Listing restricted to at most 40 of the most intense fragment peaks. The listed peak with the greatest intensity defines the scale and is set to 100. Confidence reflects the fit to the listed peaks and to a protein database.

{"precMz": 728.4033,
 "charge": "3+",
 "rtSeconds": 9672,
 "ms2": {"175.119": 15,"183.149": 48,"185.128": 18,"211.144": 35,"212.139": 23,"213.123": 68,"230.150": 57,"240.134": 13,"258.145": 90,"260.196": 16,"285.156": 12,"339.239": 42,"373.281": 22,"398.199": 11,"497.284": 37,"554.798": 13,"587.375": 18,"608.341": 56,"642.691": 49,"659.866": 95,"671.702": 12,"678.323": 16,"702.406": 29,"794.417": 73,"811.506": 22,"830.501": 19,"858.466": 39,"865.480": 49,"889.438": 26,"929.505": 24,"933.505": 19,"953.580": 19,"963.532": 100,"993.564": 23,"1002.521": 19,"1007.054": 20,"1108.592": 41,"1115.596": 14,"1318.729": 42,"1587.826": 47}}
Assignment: (cam)-LSPIKPGDPIDYKDVDLLK (85%)
Modifications: carbamidomethylation on the N-terminus
Elemental formula: C100H163N23O31
Theoretical neutral mass: 2182.1885 Da
Mass error: -0.2 ppm
Intensity explained: 78%
Backbone bonds with an ion: 12 of 18
Precursor neutral mass: 2182.188 Da
Order not shown by the fragments: P3-I4, P6-D8, P9-I10, V15-D16, L18-K19
Peak labels:
* 260.196 = y2 +LK
* 373.281 = y3 +L
* 587.375 = y5 +VD
* 702.406 = y6 +D
* 830.501 = y7 +K
* 993.564 = y8 +Y
* 497.284 = y8 2+
* 1108.592 = y9 +D
* 554.798 = y9 2+
* 1318.729 = y11 +PI
* 659.866 = y11 2+
* 1587.826 = y14 +PGD
* 794.417 = y14 2+
* 858.466 = y15 2+ +K
* 963.532 = y17 2+ +PI
* 642.691 = y17 3+
* 1007.054 = y18 2+ +S
* 671.702 = y18 3+
* 258.145 = b2 +(cam)-LS
* 865.480 = b8
* 240.134 = b2-H2O
* 230.150 = a2
* 183.149 = int(PI-CO)
* 211.144 = int(PI)
* 339.239 = int(PIK)
* 608.341 = int(PIKPGD)

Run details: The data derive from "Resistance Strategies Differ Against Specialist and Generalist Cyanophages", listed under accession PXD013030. Sample conditions: organism: Synechococcus; treatment: cyanophage infection. Digestion enzyme: trypsin. Tandem mass spectra were obtained on Q Exactive by means of HCD fragmentation.